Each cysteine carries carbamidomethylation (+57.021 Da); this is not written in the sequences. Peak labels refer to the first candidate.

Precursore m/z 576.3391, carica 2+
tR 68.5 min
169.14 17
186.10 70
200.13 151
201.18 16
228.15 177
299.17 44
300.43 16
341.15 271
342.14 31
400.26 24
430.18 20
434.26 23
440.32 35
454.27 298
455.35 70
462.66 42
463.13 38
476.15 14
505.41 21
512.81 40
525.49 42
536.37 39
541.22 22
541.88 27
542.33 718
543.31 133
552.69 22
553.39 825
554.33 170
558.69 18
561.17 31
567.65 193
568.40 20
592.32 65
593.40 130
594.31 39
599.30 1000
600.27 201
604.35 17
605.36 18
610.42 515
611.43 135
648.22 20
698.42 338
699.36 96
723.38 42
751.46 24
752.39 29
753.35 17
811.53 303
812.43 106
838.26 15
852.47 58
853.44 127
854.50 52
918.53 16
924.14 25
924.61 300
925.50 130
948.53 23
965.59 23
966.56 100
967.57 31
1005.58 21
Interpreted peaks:
m/z 542.33: y6+
m/z 599.30: y7+
m/z 698.42: y8+
m/z 811.53: y9+
m/z 924.61: y10+
m/z 228.15: b2+
m/z 341.15: b3+
m/z 454.27: b4+
m/z 553.39: b5+
m/z 610.42: b6+
m/z 948.53: b10+
m/z 1005.58: b11+
m/z 186.10: y2-H2O+
m/z 536.37: b5-NH3+
m/z 592.32: b6-H2O+
m/z 593.40: b6-NH3+
m/z 200.13: a2+
m/z 525.49: a5+
m/z 567.65: precursor-H2O++
m/z 455.35: b4+ isotope
m/z 543.31: y6+ isotope
m/z 554.33: b5+ isotope
m/z 594.31: b6-NH3+ isotope
m/z 600.27: y7+ isotope
m/z 611.43: b6+ isotope
m/z 699.36: y8+ isotope
m/z 812.43: y9+ isotope
m/z 925.50: y10+ isotope
Interpretation: NIILVGPPGSGK (confidence 99%)
Elemental formula: C52H90N14O15
Explained intensity: 85%
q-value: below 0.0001
Protein: Adenylate kinase active site lid domain-containing protein (AB1Y20_012175, A0AB34IQF8)
Location: 16-27
Organism: Prymnesium parvum
Neutral mass: 1150.664 Da
Stretches of unproven order: N1-I2, P7-S10

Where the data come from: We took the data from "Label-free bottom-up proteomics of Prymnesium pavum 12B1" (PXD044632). Biological source: Prymnesium parvum. Sample conditions: strain: 12B1; material: lyophilized cell pellet; extract: tryptic peptides (urea/SDS lysate). enzyme=trypsin. Mass spectrometer Orbitrap Fusion, fragmentation CID. Expect fragment mass errors of up to 0.5 m/z.